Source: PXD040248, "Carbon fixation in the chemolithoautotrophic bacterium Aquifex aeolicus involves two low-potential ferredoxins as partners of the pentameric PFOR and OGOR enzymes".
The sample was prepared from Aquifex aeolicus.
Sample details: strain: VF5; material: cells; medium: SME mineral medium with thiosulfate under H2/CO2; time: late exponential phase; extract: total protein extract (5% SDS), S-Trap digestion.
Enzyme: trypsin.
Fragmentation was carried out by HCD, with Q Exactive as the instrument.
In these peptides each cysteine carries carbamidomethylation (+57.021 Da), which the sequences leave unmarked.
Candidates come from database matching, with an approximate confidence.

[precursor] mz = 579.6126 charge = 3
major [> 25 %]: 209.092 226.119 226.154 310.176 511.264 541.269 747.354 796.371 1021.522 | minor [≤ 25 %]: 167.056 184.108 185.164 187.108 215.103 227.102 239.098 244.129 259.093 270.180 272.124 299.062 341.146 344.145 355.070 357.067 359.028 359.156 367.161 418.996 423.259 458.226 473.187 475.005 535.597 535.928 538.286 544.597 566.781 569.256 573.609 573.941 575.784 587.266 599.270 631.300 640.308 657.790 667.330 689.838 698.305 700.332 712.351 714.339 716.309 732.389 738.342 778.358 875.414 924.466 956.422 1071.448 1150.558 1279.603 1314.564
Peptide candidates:
#1 DKDVEEPKEEDIYK	99%
Mods: none | Molecular formula: C75H117N17O30 | Monoisotopic mass: 1735.8152 Da | Intensity explained: 75% | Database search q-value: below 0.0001 | Source protein: Lon protease (lon, O66605) | Location: 63-76 | Organism: Aquifex aeolicus | Observed mass: 1735.816 Da | Residues whose order the peaks leave open: Y13-K14
Fragment annotation: {"y2+": 310.176, "y3+": 423.259, "y4+": 538.286, "y5+": 667.330, "y6+": 796.371, "y7+": 924.466, "y8+": 1021.522, "y8++": 511.264, "y9+": 1150.558, "y9++": 575.784, "y10+": 1279.603, "y10++": 640.308, "y11++": 689.838, "y12++": 747.354, "y13+++": 541.269, "b2+": 244.129, "b3+": 359.156, "b4+": 458.226, "b5+": 587.266, "b6+": 716.309, "b11+": 1314.564, "b11++": 657.790, "y6-H2O+": 778.358, "y9-H2O++": 566.781, "y10-H2O++": 631.300, "y12-H2O++": 738.342, "b2-H2O+": 226.119, "b2-NH3+": 227.102, "b3-H2O+": 341.146, "b5-H2O+": 569.256, "b6-H2O+": 698.305, "prec-H2O+++": 573.609, "prec-NH3+++": 573.941, "internal DV-CO": 187.108, "internal DV": 215.103, "internal PK": 226.154, "internal EE": 259.093, "internal DVE": 344.145, "internal DVEE": 473.187, "internal PKEED": 599.270, "internal PKEEDI": 712.351}